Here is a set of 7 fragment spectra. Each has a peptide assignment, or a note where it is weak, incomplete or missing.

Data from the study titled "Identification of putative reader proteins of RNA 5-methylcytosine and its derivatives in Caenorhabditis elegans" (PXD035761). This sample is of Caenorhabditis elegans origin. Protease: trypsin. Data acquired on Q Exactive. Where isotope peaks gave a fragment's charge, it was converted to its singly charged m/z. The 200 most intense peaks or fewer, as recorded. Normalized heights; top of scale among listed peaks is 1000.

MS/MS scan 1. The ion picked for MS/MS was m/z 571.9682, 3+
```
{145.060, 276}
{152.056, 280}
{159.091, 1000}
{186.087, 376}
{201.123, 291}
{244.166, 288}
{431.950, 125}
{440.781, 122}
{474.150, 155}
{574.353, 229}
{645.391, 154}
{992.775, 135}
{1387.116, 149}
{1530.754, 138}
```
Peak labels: y6 = 574.353 | y7 = 645.391 | b2 = 186.087 | y2-NH3 = 201.123 | SG internal = 145.060 | imm W = 159.091
ID: GQNLEQVNWAVSGLAK (prob. 60%)

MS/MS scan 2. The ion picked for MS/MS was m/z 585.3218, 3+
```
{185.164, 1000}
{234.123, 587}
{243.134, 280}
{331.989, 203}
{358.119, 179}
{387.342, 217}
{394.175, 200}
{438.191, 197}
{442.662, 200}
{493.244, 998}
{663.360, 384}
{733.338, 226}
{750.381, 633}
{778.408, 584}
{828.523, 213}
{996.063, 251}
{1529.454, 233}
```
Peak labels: y3 = 394.175 | y4 = 493.244 | y7 = 750.381 | b7 = 778.408 | a2 = 185.164 | IE internal = 243.134
ID: VIIEHGELLSGIVC[Carbamidomethyl]SK (prob. 90%)
From protein: DNA-directed RNA polymerase II subunit RPB1 (ama-1, P16356)
Species: Caenorhabditis elegans

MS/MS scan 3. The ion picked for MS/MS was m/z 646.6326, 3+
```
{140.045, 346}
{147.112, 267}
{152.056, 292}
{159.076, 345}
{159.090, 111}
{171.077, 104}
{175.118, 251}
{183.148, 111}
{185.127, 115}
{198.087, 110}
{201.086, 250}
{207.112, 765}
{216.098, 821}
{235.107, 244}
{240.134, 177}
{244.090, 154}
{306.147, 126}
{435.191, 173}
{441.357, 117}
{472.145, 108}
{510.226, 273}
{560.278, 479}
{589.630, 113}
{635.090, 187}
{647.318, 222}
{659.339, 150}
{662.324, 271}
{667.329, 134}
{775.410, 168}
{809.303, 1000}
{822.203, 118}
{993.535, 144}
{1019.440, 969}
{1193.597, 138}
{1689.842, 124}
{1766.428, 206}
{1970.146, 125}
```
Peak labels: y1 = 175.118 | y6 = 809.303 | y8 = 1019.440 | y8 2+ = 510.226 | b2 = 235.107 | b3 = 306.147 | b4 = 435.191 | a2 = 207.112
ID: SFAELGVSQPLC[Carbamidomethyl]DAC[Carbamidomethyl]QR (prob. 90%)
From protein: Putative ATP-dependent RNA helicase T26G10.1 (T26G10.1, P34580)
Species: Caenorhabditis elegans

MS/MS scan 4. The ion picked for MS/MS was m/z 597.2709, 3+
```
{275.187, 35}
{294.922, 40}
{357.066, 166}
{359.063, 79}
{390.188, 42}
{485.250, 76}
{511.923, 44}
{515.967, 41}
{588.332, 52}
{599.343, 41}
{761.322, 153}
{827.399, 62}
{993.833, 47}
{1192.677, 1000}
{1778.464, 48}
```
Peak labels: y3 = 485.250 | y6 = 827.399 | b6 = 761.322
ID: RVSC[Carbamidomethyl]EEAMNDIYFR (prob. 60%)

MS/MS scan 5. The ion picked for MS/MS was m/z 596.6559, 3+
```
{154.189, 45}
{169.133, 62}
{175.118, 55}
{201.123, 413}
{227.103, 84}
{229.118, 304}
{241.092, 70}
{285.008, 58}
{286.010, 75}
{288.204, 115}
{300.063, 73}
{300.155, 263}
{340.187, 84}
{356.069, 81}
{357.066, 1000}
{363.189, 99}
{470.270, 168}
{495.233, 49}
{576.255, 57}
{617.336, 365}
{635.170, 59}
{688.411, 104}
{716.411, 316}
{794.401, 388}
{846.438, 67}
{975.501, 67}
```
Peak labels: y3 = 363.189 | y8 = 975.501 | b4 = 470.270 | b5 = 617.336 | b6 = 716.411 | a6 = 688.411 | PEI internal = 340.187
ID: VRVDFVPEIQEISEK (prob. 90%)
From protein: DNA mismatch repair proteins mutS family domain-containing protein (msh-2, Q9TXR4)
Species: Caenorhabditis elegans

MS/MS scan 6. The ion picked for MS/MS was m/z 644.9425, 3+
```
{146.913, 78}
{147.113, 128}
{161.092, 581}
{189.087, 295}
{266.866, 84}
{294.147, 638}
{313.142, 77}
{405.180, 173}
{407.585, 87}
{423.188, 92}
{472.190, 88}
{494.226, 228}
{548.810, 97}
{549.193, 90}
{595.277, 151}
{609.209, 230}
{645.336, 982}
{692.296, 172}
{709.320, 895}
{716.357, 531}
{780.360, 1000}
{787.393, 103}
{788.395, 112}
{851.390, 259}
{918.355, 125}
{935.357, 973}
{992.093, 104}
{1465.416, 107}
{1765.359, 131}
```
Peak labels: y1 = 147.113 | y2 = 294.147 | y3 = 423.188 | y4 = 494.226 | y5 = 595.277 | y6 = 709.320 | y7 = 780.360 | y8 = 851.390 | b2 = 189.087 | b9 = 935.357 | y3-H2O = 405.180 | y6-NH3 = 692.296 | y7-CH4SO = 716.357 | y8-CH4SO = 787.393 | a2 = 161.092
ID: TSIDNSSDDFAANTAEM[Oxidation]K (prob. 99%)
From protein: Probable methylcrotonoyl-CoA carboxylase beta chain, mitochondrial (mccc-2, P34385)
Species: Caenorhabditis elegans

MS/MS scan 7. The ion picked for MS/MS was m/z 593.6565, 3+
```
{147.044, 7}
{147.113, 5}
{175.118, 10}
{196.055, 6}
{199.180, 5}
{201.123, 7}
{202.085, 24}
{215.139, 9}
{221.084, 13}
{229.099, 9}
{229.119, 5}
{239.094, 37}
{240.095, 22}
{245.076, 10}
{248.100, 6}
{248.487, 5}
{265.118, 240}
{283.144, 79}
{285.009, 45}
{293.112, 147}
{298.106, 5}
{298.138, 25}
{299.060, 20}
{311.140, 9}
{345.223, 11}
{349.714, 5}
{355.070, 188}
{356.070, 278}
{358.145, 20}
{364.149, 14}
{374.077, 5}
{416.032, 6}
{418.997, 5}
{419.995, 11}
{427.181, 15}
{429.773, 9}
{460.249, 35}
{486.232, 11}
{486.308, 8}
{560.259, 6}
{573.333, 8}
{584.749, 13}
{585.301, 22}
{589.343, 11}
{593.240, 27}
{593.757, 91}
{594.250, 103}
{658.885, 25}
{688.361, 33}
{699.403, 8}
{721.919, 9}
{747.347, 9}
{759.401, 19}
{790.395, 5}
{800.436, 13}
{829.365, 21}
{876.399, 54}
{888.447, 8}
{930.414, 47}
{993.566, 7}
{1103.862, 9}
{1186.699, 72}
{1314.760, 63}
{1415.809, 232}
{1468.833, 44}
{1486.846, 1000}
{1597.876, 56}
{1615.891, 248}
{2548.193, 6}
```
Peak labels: y1 = 175.118 | y5 = 589.343 | y8 2+ = 486.308 | y10 = 1186.699 | y11 = 1314.760 | y12 = 1415.809 | y13 = 1486.846 | y14 = 1615.891 | b2 = 293.112 | b3 = 364.149 | y12-H2O 2+ = 699.403 | y13-H2O = 1468.833 | y14-H2O = 1597.876 | a2 = 265.118
ID: YEATQSQIRLPAVFR (prob. 99%)
From protein: Large ribosomal subunit protein uL4 (rpl-4, O02056)
Species: Caenorhabditis elegans